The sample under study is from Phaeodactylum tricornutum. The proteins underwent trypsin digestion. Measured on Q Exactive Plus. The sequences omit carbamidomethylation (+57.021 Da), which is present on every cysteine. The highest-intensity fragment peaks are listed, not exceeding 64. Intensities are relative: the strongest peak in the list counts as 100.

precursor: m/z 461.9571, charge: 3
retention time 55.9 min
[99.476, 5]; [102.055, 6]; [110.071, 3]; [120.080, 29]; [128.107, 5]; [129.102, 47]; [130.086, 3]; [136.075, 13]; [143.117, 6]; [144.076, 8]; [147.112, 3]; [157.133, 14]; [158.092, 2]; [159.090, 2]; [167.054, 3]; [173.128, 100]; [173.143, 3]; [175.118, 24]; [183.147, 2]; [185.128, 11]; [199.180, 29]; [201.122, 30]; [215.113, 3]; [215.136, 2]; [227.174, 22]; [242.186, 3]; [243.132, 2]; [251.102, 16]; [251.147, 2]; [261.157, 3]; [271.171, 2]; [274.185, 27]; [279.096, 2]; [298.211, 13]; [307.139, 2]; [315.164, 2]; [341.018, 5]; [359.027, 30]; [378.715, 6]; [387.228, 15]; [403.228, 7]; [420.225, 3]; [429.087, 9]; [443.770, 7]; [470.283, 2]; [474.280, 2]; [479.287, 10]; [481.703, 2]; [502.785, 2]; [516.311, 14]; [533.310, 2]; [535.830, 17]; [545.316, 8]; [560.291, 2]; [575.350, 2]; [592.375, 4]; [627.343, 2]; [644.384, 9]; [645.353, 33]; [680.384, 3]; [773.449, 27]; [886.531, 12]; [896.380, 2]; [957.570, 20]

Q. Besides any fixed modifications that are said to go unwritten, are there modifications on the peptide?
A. Nope.

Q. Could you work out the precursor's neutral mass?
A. 1382.849 Da, which is the difference m/z − 1.00728 multiplied by 3.

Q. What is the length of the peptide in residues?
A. Length: 12 residues.

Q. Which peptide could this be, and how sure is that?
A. SLILALKEIEVR (prob. 0.99)

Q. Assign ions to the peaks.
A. imm. E = 102.055 | int. LA-CO = 157.133 | y1-NH3 = 158.092 | a2 = 173.128 | y1 = 175.118 | int. LA = 185.128 | int. LI-CO = 199.180 | b2 = 201.122 | int. EI-CO = 215.136 | int. LI = 227.174 | int. LK = 242.186 | int. EI = 243.132 | y2 = 274.185 | int. ILA = 298.211 | y6-NH3^2 = 378.715 | y6^2 = 387.228 | y3 = 403.228 | y7^2 = 443.770 | y8-H2O^2 = 470.283 | y8^2 = 479.287 | y4 = 516.311 | y9^2 = 535.830 | y10^2 = 592.375 | y5-H2O = 627.343 | y5 = 645.353 | y6 = 773.449 | y7 = 886.531 | y8 = 957.570

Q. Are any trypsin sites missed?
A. 1, namely after K7.

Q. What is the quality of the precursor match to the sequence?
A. Error -0.2 ppm vs. calculated m/z 461.9572.

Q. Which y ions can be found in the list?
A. y1, y2, y3, y4, y5, y6, y7, y8, y9 and y10.